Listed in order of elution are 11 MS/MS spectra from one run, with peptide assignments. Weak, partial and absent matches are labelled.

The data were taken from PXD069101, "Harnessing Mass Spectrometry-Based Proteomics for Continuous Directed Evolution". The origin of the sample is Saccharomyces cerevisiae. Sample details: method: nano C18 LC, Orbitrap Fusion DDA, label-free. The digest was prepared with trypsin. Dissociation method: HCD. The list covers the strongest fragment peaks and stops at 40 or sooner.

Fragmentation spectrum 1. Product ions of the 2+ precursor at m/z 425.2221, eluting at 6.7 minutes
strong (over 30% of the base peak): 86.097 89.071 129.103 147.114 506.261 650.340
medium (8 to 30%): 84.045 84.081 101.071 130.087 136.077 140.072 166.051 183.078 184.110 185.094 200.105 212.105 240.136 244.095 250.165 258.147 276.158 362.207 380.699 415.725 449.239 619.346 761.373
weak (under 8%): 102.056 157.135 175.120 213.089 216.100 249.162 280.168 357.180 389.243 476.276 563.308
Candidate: AQSSSIEK, probability 99%
Modified residues: none
Calculated monoisotopic mass: 848.4240 Da
Share of listed intensity explained: 63%
Source protein: Actin (ACT1, P60010)
Measured neutral mass: 848.430 Da
Fragment assignments: {"86.097": "L/I immonium", "147.114": "y1+", "129.103": "y1-H2O+", "650.340": "y6+", "258.147": "y2-H2O+", "130.087": "y1-NH3+", "84.081": "K-NH3 immonium", "84.045": "E-H2O immonium", "183.078": "b2-NH3+", "200.105": "b2+", "101.071": "Q immonium", "276.158": "y2+", "761.373": "y7-NH3+", "380.699": "y7-H2O++", "563.308": "y5+", "476.276": "y4+", "216.100": "internal QS", "102.056": "E immonium", "389.243": "y3+"}

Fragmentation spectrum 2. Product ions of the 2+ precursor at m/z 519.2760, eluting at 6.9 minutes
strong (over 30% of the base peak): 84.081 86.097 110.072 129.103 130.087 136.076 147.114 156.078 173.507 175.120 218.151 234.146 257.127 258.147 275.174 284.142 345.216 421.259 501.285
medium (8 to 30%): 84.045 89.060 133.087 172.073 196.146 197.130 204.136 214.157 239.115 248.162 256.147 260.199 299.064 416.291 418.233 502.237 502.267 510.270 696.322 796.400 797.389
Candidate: QINEAHPTK, probability 98%
Modified residues: none
Calculated monoisotopic mass: 1036.5302 Da
Share of listed intensity explained: 35%
Source protein: Large ribosomal subunit protein eL20A (RPL20A, P0CX23)
Measured neutral mass: 1036.537 Da
Fragment assignments: {"129.103": "y1-H2O+", "147.114": "y1+", "86.097": "L/I immonium", "84.081": "K-NH3 immonium", "110.072": "H immonium", "345.216": "y3+", "130.087": "y1-NH3+", "214.157": "a2+", "510.270": "precursor-H2O++", "248.162": "y2+", "84.045": "E-H2O immonium", "796.400": "y7+"}

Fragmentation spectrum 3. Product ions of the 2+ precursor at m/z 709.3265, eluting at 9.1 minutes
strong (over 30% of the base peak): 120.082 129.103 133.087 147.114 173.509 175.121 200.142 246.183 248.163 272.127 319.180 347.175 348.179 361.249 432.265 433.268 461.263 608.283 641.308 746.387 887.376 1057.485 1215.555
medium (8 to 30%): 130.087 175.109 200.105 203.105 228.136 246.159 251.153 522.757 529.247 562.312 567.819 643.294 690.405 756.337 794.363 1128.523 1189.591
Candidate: TTSAGIMDHEEAR, probability 99%
Modified residues: none
Calculated monoisotopic mass: 1416.6303 Da
Share of listed intensity explained: 30%
Measured neutral mass: 1416.638 Da
Fragment assignments: {"1057.485": "y9+", "887.376": "y7+", "641.308": "y5+", "608.283": "y11++", "1215.555": "y11+", "272.127": "b3-H2O+", "175.121": "y1+", "175.109": "a2+", "1128.523": "y10+", "203.105": "b2+", "756.337": "y6+", "246.159": "y2+", "529.247": "y9++"}

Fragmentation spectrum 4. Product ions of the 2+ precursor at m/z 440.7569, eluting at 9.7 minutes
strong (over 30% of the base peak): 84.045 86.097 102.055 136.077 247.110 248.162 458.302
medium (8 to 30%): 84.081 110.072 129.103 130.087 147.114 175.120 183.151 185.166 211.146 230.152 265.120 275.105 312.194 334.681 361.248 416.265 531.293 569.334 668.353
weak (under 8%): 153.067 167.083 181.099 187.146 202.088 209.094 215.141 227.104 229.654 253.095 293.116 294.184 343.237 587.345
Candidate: LVHDGLAR, probability 75%; or another sequence or form, probability 25%
Measured neutral mass: 879.499 Da
Fragment assignments: {"86.097": "L/I immonium", "334.681": "y6++", "110.072": "H immonium", "531.293": "y5+", "175.120": "y1+", "416.265": "y4+", "668.353": "y6+", "185.166": "a2+"}

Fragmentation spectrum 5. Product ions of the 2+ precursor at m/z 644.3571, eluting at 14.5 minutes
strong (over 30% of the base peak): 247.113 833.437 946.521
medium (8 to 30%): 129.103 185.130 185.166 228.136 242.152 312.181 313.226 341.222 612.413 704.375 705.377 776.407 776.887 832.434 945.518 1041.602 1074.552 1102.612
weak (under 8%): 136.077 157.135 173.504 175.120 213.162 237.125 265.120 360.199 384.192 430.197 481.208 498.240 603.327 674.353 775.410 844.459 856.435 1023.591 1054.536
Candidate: KVVITAPSSSAPM, probability 60%; or another sequence or form, probability 40%
Measured neutral mass: 1286.700 Da
Fragment assignments: {"247.113": "y2+", "1041.602": "b11+", "612.413": "b6+", "1023.591": "b11-H2O+"}

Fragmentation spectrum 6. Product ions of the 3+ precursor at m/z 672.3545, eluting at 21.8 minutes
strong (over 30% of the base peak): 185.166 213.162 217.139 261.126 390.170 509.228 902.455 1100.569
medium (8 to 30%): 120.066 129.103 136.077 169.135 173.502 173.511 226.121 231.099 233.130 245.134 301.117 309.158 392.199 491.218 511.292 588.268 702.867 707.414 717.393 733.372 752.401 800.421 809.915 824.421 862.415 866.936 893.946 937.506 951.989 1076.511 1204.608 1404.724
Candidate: IVSTEGNVPQTLAPVPYET, probability 60%; or another sequence or form, probability 40%
Measured neutral mass: 2014.042 Da
Fragment assignments: {"185.166": "a2+", "213.162": "b2+", "509.228": "y4+", "1100.569": "y10-H2O+", "800.421": "b8+", "231.099": "y2-H2O+", "301.117": "internal EGN", "120.066": "y1+", "136.077": "Y immonium", "491.218": "y4-H2O+"}

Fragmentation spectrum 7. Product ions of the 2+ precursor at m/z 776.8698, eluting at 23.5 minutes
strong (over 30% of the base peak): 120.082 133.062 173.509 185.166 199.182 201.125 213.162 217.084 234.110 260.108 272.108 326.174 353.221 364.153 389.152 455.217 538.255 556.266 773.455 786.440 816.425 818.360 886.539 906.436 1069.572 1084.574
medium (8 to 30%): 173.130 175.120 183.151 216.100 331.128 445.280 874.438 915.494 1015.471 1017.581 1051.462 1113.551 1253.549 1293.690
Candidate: LVMSAPIDETFDTN, probability 80%; or another sequence or form, probability 20%
Measured neutral mass: 1551.725 Da
Fragment assignments: {"133.062": "y1+", "213.162": "b2+", "185.166": "a2+", "234.110": "y2+", "120.082": "F immonium", "217.084": "y2-NH3+", "326.174": "internal PID", "455.217": "internal PIDE", "364.153": "internal TFD", "331.128": "y3-H2O+", "1051.462": "y9+", "216.100": "y2-H2O+"}

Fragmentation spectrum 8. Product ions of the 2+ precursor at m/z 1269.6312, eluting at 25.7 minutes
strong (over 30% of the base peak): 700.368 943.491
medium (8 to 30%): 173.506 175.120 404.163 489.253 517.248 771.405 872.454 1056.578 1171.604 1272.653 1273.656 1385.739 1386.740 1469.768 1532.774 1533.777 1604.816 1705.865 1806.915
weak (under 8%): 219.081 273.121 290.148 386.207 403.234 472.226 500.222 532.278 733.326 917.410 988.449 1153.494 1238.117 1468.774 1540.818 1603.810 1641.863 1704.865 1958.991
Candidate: MSANISETTAMITDIANAPAEIDR at M+3, probability 85%; or another sequence or form, probability 15%
Modified residues: none
Calculated monoisotopic mass: 2534.1993 Da
Share of listed intensity explained: 45%
Source protein: Pyruvate decarboxylase isozyme 2 (PDC5, P16467)
Measured neutral mass: 2537.248 Da (M+3 peak)
Fragment assignments: {"700.368": "y6+", "771.405": "y7+", "404.163": "b4+", "175.120": "y1+", "517.248": "b5+", "489.253": "a5+", "403.234": "y3+", "273.121": "y2-NH3+", "386.207": "y3-NH3+", "290.148": "y2+", "733.326": "b7+", "500.222": "b5-NH3+", "219.081": "b2+", "988.449": "b10-H2O+", "917.410": "b9-H2O+", "532.278": "y4+"}

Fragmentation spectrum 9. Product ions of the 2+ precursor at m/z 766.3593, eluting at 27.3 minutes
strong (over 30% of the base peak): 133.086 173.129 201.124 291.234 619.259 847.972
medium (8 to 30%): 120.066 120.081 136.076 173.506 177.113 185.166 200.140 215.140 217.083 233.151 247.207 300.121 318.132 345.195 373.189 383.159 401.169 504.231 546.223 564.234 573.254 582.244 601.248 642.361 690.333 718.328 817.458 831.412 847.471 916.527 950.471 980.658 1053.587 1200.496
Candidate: TDTTYPAGFMDVIT, probability 90%
Modified residues: none
Calculated monoisotopic mass: 1530.6912 Da
Share of listed intensity explained: 42%
Source protein: Small ribosomal subunit protein eS4B (RPS4B, P0CX36)
Measured neutral mass: 1530.704 Da
Fragment assignments: {"619.259": "internal PAGFMD", "233.151": "y2+", "401.169": "b4-H2O+", "564.234": "b5-H2O+", "120.081": "F immonium", "136.076": "Y immonium", "217.083": "b2+", "215.140": "y2-H2O+", "950.471": "y9+", "300.121": "b3-H2O+", "582.244": "b5+", "120.066": "y1+", "504.231": "internal PAGFM", "1200.496": "b11+", "373.189": "internal PAGF", "318.132": "b3+"}

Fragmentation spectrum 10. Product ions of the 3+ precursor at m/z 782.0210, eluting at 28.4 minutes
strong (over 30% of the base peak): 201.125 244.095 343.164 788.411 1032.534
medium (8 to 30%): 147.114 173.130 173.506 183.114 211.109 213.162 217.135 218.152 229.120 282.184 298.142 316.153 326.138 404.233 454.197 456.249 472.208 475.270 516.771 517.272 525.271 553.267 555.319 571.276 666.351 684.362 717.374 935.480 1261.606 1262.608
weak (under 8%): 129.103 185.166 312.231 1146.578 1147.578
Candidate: DIDDGFLSLMNMDGDTKDDVK, probability 35%; or another sequence or form, probability 65%
Measured neutral mass: 2343.041 Da
Fragment assignments: {"201.125": "a2+", "326.138": "b3-H2O+", "229.120": "b2+", "147.114": "y1+", "211.109": "b2-H2O+", "316.153": "a3+", "129.103": "y1-H2O+"}

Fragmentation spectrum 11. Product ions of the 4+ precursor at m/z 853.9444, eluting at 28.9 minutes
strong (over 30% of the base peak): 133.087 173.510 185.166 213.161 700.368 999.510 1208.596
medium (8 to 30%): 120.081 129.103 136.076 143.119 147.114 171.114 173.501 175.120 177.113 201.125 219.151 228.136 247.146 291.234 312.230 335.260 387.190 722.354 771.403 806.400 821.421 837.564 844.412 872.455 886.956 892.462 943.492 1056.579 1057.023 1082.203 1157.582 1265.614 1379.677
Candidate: VIVAGTLDINPDDDYGFKQEIFDVTSNGLKK at M+1, probability 60%; or another sequence or form, probability 40%
Measured neutral mass: 3411.748 Da (M+1 peak)
Fragment assignments: {"185.166": "a2+", "213.161": "b2+", "1208.596": "y21++", "120.081": "F immonium", "1265.614": "y22++", "312.230": "b3+", "136.076": "Y immonium", "129.103": "y1-H2O+", "228.136": "internal VAG", "147.114": "y1+", "387.190": "internal GTLD", "1379.677": "y24++"}